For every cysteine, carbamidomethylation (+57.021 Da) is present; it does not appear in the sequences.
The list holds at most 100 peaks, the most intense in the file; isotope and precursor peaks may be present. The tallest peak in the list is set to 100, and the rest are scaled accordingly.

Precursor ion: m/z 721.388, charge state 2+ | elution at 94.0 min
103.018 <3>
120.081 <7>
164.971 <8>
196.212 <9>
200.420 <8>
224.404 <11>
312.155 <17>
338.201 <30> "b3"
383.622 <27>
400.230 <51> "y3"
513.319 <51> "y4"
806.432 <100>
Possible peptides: {"[Gln->pyro-Glu]-QLLADLYEIPQR": "probable, 90%"}
Chemical formula: C66H104N16O20
Calculated monoisotopic mass: 1440.7613 Da
Explained intensity: 41%
Source protein: Uncharacterized protein (CHLRE_06g260950v5, A0A2K3DMQ6)
Position in protein: 465-476
Protein's organism: Chlamydomonas reinhardtii
Observed mass: 1440.761 Da
Residues the ladder does not order: Q1-L3, A4-E8, P10-R12

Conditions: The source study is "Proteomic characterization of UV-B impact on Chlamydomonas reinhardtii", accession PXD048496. In terms of species, the sample is from Chlamydomonas reinhardtii. Sample conditions: material: cells, membrane-enriched pellet; treatment: control (UV-B blocked); time: 16 h; medium: High Salt Medium. The enzyme used for digestion was trypsin. Acquisition instrument: Q Exactive HF.